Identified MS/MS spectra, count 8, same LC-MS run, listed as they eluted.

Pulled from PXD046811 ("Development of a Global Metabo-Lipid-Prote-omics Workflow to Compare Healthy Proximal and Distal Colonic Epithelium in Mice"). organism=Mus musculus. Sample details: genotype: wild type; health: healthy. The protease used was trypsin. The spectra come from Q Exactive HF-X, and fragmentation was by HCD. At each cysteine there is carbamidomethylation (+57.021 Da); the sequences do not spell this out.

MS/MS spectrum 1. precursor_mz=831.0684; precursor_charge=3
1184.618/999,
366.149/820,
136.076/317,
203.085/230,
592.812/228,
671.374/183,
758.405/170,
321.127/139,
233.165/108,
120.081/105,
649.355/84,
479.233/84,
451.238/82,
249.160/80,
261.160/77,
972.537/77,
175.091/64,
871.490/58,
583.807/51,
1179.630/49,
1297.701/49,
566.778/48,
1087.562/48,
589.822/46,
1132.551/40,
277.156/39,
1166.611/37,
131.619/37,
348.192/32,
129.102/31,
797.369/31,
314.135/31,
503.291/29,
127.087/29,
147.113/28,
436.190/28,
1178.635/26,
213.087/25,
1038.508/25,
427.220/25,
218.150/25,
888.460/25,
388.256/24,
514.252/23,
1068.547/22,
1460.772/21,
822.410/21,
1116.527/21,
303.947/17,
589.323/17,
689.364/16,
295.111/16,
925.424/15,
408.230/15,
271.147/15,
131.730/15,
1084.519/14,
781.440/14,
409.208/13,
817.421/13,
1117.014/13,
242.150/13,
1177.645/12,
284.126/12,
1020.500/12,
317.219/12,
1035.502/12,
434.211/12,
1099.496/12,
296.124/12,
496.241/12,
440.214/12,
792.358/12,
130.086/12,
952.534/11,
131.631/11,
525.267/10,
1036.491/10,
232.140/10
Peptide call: FLFVDKNFM[Oxidation]NSPM[Oxidation]AQADWVAK - 90%
Share of listed intensity explained: 11% | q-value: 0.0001 | Precursor neutral mass: 2490.183 Da
Matched peaks: 120.081 immonium F, 129.102 y_1-H2O, 130.086 y_1-NH3, 147.113 y_1, 218.150 y_2, 233.165 a_2, 261.160 b_2, 317.219 y_3, 408.230 b_3, 566.778 y_10++, 689.364 y_6, 817.421 y_7, 888.460 y_8, 1035.502 y_9, 1068.547 y_10-CH4SO, 1132.551 y_10
Probable co-eluting peptide: AMYLPDTLSPADQLK, charge 2, m/z 831.92; its peaks: 203.085 b_2, 366.149 b_3, 388.256 y_3, 479.233 b_4, 671.374 y_6, 758.405 y_7, 792.358 b_7, 871.490 y_8, 972.537 y_9, 1087.562 y_10, 1184.618 y_11, 1297.701 y_12, 1460.772 y_13

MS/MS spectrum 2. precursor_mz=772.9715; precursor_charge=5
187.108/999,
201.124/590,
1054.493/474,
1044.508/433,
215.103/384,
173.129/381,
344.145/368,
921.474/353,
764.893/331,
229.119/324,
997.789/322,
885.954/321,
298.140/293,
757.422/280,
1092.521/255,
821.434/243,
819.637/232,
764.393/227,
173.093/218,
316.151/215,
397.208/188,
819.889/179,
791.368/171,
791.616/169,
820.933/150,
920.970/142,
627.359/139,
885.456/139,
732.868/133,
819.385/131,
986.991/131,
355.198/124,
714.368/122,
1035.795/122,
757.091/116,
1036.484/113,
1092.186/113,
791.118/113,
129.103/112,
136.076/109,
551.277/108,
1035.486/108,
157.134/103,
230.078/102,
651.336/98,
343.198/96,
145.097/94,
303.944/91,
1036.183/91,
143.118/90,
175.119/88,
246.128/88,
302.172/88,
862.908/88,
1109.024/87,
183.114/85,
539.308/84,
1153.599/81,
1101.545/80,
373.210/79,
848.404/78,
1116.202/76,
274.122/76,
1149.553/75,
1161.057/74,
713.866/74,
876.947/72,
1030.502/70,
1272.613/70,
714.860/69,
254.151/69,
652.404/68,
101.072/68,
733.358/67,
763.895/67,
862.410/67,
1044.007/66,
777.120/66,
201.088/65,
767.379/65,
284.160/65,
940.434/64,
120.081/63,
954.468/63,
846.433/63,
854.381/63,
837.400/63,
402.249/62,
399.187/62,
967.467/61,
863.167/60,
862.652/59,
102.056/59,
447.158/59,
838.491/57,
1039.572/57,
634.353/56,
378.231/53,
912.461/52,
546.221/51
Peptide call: DVTVTAIGIGDMFHETHESENLYSIACDKPQQVR - 99%
Share of listed intensity explained: 35% | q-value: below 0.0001 | Precursor neutral mass: 3859.821 Da
Matched peaks: 101.072 immonium Q, 102.056 immonium E, 120.081 immonium F, 136.076 immonium Y, 175.119 y_1, 187.108 a_2, 215.103 b_2, 284.160 int TVT-H2O, 298.140 b_3-H2O, 302.172 int TVT, 316.151 b_3, 343.198 int TAIG, 373.210 int TVTA, 378.231 y_6++, 397.208 b_4-H2O, 402.249 y_3, 551.277 y_9++, 627.359 y_5, 651.336 y_11++, 732.868 y_12++, 846.433 y_14++, 940.434 y_23+++, 954.468 y_16++, 997.789 b_27+++, 1030.502 y_8, 1035.486 y_26+++, 1054.493 y_27+++, 1092.186 y_28+++, 1092.521 y_28+++ 13C, 1101.545 y_9, 1149.553 y_30+++
Probable co-eluting peptide: VEDMAELTCLNEASVLHNLR, charge 3, m/z 772.04; its peaks: 229.119 b_2, 344.145 b_3, 539.308 y_4, 546.221 b_5, 838.491 y_7

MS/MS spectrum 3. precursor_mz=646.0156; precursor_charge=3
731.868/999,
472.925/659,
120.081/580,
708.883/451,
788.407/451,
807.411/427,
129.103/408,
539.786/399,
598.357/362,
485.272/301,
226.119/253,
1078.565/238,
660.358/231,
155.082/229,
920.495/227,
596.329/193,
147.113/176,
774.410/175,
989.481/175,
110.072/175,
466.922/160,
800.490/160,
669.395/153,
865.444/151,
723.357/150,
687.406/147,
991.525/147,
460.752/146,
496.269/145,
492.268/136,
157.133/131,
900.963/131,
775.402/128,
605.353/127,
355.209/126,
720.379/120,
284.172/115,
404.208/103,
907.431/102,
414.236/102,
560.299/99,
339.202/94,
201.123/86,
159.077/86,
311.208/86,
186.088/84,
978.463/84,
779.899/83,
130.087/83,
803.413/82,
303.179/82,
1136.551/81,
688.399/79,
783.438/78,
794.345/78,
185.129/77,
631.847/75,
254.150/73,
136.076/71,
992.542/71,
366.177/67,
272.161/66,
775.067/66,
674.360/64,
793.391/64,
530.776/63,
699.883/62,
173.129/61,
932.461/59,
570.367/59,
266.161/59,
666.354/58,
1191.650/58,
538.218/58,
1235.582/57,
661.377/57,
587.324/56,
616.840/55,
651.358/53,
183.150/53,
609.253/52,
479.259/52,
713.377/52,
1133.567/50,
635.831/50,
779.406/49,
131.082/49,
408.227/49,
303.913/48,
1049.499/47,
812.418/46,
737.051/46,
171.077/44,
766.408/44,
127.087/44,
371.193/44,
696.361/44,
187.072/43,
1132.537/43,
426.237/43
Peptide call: KSGITSLLFGEDDLEALK - 90%
Share of listed intensity explained: 16% | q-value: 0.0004 | Precursor neutral mass: 1935.025 Da
Matched peaks: 120.081 immonium F, 129.103 y_1-H2O, 130.087 y_1-NH3, 147.113 y_1, 669.395 b_7-H2O, 687.406 b_7, 800.490 b_8, 803.413 y_7, 932.461 y_8, 989.481 y_9, 1136.551 y_10

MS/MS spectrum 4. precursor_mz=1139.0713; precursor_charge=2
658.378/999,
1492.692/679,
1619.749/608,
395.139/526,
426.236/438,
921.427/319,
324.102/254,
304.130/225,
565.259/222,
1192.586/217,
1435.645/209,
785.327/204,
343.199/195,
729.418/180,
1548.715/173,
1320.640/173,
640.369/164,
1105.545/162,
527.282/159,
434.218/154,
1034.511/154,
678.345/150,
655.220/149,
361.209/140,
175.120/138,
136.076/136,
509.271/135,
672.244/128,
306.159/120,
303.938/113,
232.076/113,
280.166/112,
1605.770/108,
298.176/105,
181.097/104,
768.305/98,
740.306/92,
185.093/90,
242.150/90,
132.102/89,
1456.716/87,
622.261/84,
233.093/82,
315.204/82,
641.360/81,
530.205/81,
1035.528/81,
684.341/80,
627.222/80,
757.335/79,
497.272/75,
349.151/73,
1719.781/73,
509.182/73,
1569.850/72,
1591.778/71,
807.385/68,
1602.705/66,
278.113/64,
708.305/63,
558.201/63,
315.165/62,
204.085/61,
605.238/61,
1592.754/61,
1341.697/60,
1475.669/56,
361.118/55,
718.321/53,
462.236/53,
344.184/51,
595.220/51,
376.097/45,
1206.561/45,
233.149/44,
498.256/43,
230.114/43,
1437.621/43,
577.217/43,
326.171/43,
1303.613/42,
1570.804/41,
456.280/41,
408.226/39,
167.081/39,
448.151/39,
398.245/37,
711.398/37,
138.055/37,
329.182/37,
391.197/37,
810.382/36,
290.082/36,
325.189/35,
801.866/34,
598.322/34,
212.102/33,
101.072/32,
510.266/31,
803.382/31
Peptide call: ACESFLLDNRNDLAPSLQTL - 90%
Share of listed intensity explained: 37% | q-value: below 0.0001 | Precursor neutral mass: 2276.128 Da
Matched peaks: 101.072 immonium Q, 132.102 y_1, 232.076 b_2, 233.149 y_2, 280.166 int PSL-H2O, 298.176 int PSL, 329.182 int SLQ, 343.199 y_3-H2O, 344.184 y_3-NH3, 361.118 b_3, 361.209 y_3, 426.236 int PSLQ, 448.151 b_4, 456.280 y_4-H2O, 527.282 int PSLQT, 595.220 b_5, 640.369 y_6-H2O, 641.360 y_6-NH3, 658.378 y_6, 708.305 b_6, 711.398 y_7-H2O, 718.321 b_12++, 729.418 y_7, 801.866 b_14-NH3++, 803.382 b_7-H2O, 810.382 b_14++, 1206.561 b_10, 1435.645 b_12, 1548.715 b_13, 1619.749 b_14

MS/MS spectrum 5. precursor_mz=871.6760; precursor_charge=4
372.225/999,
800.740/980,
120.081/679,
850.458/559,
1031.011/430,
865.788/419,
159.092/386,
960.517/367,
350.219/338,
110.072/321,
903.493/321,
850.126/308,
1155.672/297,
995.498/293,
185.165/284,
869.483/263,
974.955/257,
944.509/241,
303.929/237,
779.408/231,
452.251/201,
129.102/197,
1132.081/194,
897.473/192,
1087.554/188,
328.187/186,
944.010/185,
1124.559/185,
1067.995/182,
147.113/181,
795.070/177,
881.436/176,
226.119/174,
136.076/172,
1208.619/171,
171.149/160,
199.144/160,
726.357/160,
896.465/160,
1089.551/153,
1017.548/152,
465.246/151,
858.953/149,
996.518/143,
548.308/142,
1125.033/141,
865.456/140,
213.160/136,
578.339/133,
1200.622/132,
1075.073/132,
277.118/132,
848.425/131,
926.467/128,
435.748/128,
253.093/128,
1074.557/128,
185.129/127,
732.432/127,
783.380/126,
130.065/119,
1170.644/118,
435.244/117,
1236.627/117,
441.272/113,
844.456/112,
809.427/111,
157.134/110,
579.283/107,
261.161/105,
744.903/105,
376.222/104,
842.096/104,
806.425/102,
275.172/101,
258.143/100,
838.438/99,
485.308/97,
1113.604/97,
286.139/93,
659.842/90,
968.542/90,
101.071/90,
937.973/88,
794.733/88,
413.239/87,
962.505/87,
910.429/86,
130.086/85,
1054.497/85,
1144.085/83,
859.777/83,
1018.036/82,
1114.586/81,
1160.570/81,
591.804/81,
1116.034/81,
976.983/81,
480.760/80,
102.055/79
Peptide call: ALLDFEDKNGDKVMAGDEWLFEGPGTYIPQK - 90%
Share of listed intensity explained: 31% | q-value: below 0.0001 | Precursor neutral mass: 3482.675 Da
Matched peaks: 101.071 immonium Q, 102.055 immonium E, 120.081 immonium F, 129.102 y_1-H2O, 130.086 y_1-NH3, 136.076 immonium Y, 147.113 y_1, 157.134 a_2, 159.092 immonium W, 185.129 b_2, 258.143 y_2-NH3, 275.172 y_2, 372.225 y_3, 413.239 b_4, 452.251 y_8++, 480.760 y_9++, 485.308 y_4, 881.436 y_15-H2O++, 903.493 y_8, 910.429 b_17++, 960.517 y_9, 974.955 b_18++, 1067.995 b_19++, 1089.551 y_10, 1116.034 b_20-NH3++, 1124.559 y_20-H2O++, 1236.627 y_11
Probable co-eluting peptide: VIHDNFGIVEGLM[Oxidation]TTVHAITATQK, charge 3, m/z 871.12; its peaks: 213.160 b_2, 350.219 b_3, 376.222 y_3, 465.246 b_4, 548.308 y_5, 726.357 b_6, 783.380 b_7, 869.483 y_8, 896.465 b_8, 1170.644 y_11

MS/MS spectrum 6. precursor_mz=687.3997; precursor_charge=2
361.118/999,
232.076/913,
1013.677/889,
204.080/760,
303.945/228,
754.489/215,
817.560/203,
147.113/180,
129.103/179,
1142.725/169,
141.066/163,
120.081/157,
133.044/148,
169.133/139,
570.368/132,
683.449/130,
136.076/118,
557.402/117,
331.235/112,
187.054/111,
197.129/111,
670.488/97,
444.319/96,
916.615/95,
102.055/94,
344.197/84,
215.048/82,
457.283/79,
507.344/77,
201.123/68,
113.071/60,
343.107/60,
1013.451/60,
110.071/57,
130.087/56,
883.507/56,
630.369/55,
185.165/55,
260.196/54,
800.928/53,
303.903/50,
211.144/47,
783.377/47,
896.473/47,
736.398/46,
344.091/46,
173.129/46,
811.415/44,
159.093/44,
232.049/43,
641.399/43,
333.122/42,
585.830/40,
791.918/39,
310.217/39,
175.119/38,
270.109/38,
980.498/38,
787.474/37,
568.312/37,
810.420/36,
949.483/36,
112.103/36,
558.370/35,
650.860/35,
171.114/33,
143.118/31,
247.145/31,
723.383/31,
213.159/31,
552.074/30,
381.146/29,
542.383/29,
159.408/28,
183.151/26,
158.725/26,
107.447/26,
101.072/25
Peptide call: CAEPVFLLLAIK - 99%
Share of listed intensity explained: 70% | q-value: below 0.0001 | Precursor neutral mass: 1372.785 Da
Matched peaks: 102.055 immonium E, 120.081 immonium F, 129.103 y_1-H2O, 130.087 y_1-NH3, 133.044 a_1, 147.113 y_1, 169.133 int PV-CO, 197.129 int PV, 204.080 a_2, 232.076 b_2, 247.145 int VF, 260.196 y_2, 331.235 y_3, 333.122 a_3, 343.107 b_3-H2O, 344.197 int PVF, 361.118 b_3, 444.319 y_4, 457.283 int PVFL, 507.344 y_9++, 557.402 y_5, 570.368 int PVFLL, 670.488 y_6, 683.449 int PVFLLL, 817.560 y_7, 916.615 y_8, 1013.677 y_9, 1142.725 y_10

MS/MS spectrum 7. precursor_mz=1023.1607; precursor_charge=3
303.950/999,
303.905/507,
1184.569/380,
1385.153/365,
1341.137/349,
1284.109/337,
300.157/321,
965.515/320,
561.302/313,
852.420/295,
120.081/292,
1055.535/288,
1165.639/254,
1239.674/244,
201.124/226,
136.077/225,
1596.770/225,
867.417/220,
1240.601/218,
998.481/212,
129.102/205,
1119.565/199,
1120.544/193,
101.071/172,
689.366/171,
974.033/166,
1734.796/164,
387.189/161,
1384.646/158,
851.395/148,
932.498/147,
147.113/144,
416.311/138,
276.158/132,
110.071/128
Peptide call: ADLSNSLEEIYVHNMGESILYQWVEK - 99%
Share of listed intensity explained: 59% | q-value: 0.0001 | Precursor neutral mass: 3066.460 Da
Matched peaks: 101.071 immonium Q, 110.071 immonium H, 129.102 y_1-H2O, 136.077 immonium Y, 147.113 y_1, 201.124 int LS, 276.158 y_2, 300.157 b_3, 387.189 b_4, 561.302 y_4, 689.366 y_5, 852.420 y_6, 867.417 y_14++, 965.515 y_7, 998.481 y_16++, 1119.565 y_18++, 1165.639 y_9, 1240.601 y_20++, 1284.109 y_21++, 1341.137 y_22++, 1384.646 y_23++, 1385.153 y_23++ 13C, 1596.770 y_13

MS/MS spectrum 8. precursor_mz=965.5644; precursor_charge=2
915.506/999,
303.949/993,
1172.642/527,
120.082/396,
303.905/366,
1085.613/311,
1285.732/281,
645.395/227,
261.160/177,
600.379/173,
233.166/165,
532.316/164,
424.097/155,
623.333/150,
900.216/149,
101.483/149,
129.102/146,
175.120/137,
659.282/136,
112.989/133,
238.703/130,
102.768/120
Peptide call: FLLTGLLSGLPSPQFAIR - 90%
Share of listed intensity explained: 55% | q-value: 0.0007 | Precursor neutral mass: 1929.114 Da
Matched peaks: 120.082 immonium F, 175.120 y_1, 233.166 a_2, 261.160 b_2, 532.316 b_5, 645.395 b_6, 915.506 y_8, 1085.613 y_10, 1172.642 y_11, 1285.732 y_12